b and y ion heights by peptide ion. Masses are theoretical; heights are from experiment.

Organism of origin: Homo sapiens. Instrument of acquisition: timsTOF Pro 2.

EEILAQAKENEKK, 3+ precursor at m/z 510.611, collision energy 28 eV
259.0925	98	b2
275.2078	588	y2
404.2504	294	y3
506.7691	656	b9 2+
518.2933	255	y4
523.2855	803	y9 2+
579.8275	999	y10 2+
636.3695	460	y11 2+
775.4308	225	y6
846.4680	490	y7
974.5266	548	y8
1012.5309	264	b9
1045.5636	685	y9

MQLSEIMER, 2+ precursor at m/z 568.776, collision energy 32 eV
260.1064	518	b2
304.1616	505	y2
373.1904	337	b3
435.2020	373	y3
548.2861	120	y4
677.3287	674	y5
764.3607	638	y6
877.4448	999	y7
1005.5034	470	y8

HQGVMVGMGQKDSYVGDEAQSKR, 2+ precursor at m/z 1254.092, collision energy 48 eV
709.3450	726	b7
718.3842	999	y6
890.4326	227	y8
1153.5605	454	b11
1239.5964	272	y11

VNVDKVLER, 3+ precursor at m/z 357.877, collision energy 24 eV
304.1616	380	y2
322.7081	777	y5 2+
417.2456	904	y3
516.3140	999	y4
556.3090	380	b5
644.4090	793	y5
759.4359	428	y6

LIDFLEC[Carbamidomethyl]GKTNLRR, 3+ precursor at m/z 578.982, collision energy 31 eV
331.2201	130	y2
342.2024	201	b3
394.2485	125	y6 2+
422.7592	320	y7 2+
444.3041	510	y3
489.2708	255	b4
502.7745	793	y8 2+
558.3470	54	y4
567.2958	429	y9 2+
602.3548	320	b5
623.8379	288	y10 2+
646.3212	331	b11 2+
659.3947	212	y5
697.3721	451	y11 2+
754.8856	999	y12 2+
811.4276	505	y13 2+
844.5112	136	y7
1004.5418	125	y8
1246.6685	109	y10

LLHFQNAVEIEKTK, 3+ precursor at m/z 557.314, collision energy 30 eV
248.1605	356	y2
320.1843	684	b5 2+
364.2343	150	b3
376.2554	876	y3
377.2057	383	b6 2+
462.2585	890	b8 2+
505.2980	999	y4
580.3195	287	y10 2+
583.3218	410	b10 2+
618.3821	342	y5
639.3613	137	b5
653.8537	807	y11 2+
747.4247	739	y6
753.4042	424	b6
778.9252	315	y13 2+
824.4413	164	b7
846.4931	821	y7
923.5098	150	b8
1165.6365	150	b10

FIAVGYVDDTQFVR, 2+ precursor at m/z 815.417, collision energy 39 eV
261.1598	478	b2
332.1969	572	b3
421.2558	311	y3
431.2653	348	b4
488.2867	72	b5
549.3143	181	y4
650.3621	94	y5
651.3501	80	b6
765.3890	413	y6
880.4159	420	y7
979.4843	999	y8
980.4724	463	b9
1142.5476	644	y9
1199.5691	760	y10
1298.6376	166	y11
1369.6747	275	y12